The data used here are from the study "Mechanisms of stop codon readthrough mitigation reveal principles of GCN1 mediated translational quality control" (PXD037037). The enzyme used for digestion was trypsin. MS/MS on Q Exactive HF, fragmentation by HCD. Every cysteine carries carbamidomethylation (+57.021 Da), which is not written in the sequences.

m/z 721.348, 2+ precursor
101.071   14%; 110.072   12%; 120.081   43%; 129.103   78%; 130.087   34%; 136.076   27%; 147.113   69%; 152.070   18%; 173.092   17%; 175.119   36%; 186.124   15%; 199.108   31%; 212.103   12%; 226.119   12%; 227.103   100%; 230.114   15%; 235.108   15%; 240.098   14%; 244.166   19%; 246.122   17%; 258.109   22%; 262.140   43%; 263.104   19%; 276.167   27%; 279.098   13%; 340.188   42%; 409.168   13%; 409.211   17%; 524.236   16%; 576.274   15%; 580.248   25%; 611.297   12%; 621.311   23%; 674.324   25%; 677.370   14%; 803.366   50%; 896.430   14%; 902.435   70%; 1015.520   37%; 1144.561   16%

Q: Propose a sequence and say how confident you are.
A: {"EAPEIVENEQQR": "very high"}

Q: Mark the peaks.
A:
* 101.07 = imm Q
* 173.09 = a2
* 175.12 = y1
* 340.19 = PEI internal
* 409.17 = b4-H2O
* 621.31 = y10^2
* 674.32 = y5
* 803.37 = y6
* 902.44 = y7
* 1015.52 = y8
* 1144.56 = y9

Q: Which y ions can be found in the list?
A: y1, y5, y6, y7, y8, y9 and y10.

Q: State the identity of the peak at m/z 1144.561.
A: The peak at m/z 1144.561 belongs to y9, i.e. the last 9 residues (EIVENEQQR), charge 1+.